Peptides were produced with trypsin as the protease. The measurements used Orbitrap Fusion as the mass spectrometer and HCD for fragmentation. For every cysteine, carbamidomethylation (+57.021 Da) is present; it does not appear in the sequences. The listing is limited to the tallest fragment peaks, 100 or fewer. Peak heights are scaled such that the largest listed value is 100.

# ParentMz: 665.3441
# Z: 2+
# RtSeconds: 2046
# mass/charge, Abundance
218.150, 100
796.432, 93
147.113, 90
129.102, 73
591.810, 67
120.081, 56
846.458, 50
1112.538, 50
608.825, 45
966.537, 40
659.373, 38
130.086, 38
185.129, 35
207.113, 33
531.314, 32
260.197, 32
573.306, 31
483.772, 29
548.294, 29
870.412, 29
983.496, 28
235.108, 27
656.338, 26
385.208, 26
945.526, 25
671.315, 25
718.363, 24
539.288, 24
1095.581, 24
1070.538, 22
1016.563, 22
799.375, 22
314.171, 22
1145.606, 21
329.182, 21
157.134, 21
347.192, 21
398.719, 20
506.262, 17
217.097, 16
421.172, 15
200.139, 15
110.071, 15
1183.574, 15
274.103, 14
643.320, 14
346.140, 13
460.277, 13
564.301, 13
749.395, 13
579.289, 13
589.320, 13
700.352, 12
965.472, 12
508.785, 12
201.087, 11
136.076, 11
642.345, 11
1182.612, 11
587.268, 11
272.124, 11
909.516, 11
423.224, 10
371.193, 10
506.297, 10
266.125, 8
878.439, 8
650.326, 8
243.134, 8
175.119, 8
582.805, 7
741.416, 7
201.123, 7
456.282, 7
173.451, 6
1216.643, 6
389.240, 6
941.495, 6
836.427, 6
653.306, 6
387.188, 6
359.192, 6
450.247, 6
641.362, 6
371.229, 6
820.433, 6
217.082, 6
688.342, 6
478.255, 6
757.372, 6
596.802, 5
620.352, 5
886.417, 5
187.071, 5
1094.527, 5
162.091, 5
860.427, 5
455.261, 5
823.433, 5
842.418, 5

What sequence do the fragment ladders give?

For precursor m/z 665.3441 and charge 2+: neutral mass 1328.674 Da.

With water plus a proton (19.018) as the starting point, the y ladder from the C-terminus reads:
y1 147.113: +128.095 = K
y2 218.150: +71.037 = A
y3 347.192: +129.042 = E
y4 460.277: +113.085 = L/I
y5 531.314: +71.037 = A
y6 659.373: +128.059 = Q
y7 796.432: +137.059 = H
y8 909.516: +113.084 = L/I
y9 966.537: +57.021 = G
y10 1095.581: +129.044 = E
y11 1182.612: +87.031 = S
Last y ion to MH+: 147.07 = F

b ions: N-terminus first, starting mass one proton (1.007):
b2 235.108: +234.101 = a gap that may be A + Y, or F + S, or H + P (this step gives no order)
b? 421.172: +186.064 = a gap that may be W, or A + D, or E + G (this step gives no order)
b? 671.315: +250.143 = a gap that may be H + L/I (this step gives no order)
b? 799.375: +128.060 = Q
b? 870.412: +71.037 = A
b? 983.496: +113.084 = L/I
b? 1112.538: +129.042 = E
b? 1183.574: +71.036 = A
Between the last b ion and the whole peptide (MH+ - H2O): 128.10 = K

The peptide comes out as FSEGLHQALEAK, calculated mass 1328.672 Da. The masses do not tell L from I, so that choice is not read from the ladders.

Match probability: 99%
Fragment matches:
110.071 → immonium H
120.081 → immonium F
129.102 → y1-H2O
130.086 → y1-NH3
147.113 → y1
187.071 → EG internal
200.139 → y2-H2O
201.087 → EA internal
201.123 → y2-NH3
207.113 → a2
217.082 → SE internal
217.097 → b2-H2O
218.150 → y2
235.108 → b2
243.134 → LE internal
266.125 → HQ internal
274.103 → SEG internal
329.182 → y3-H2O
346.140 → b3-H2O
347.192 → y3
387.188 → SEGL internal
398.719 → y7²⁺
421.172 → b4
450.247 → LHQA internal
455.261 → y8²⁺
460.277 → y4
483.772 → y9²⁺
531.314 → y5
539.288 → y10-H2O²⁺
548.294 → y10²⁺
582.805 → y11-H2O²⁺
591.810 → y11²⁺
641.362 → y6-H2O
642.345 → y6-NH3
643.320 → a6
653.306 → b6-H2O
656.338 → prec-H2O²⁺
659.373 → y6
671.315 → b6
796.432 → y7
799.375 → b7
842.418 → a8
870.412 → b8
909.516 → y8
966.537 → y9
983.496 → b9
1094.527 → b10-H2O
1095.581 → y10
1112.538 → b10
1182.612 → y11
1183.574 → b11
Another precursor seems to contribute: IAEAVKEAEEIK/2 at m/z 665.37, with b2 185.129, y2 260.197, b3 314.171, b4 385.208, y3 389.240, y5 589.320, y6 718.363, b7 741.416, y7 846.458, b9 941.495, y8 945.526, y9 1016.563, b10 1070.538, y10 1145.606, y11 1216.643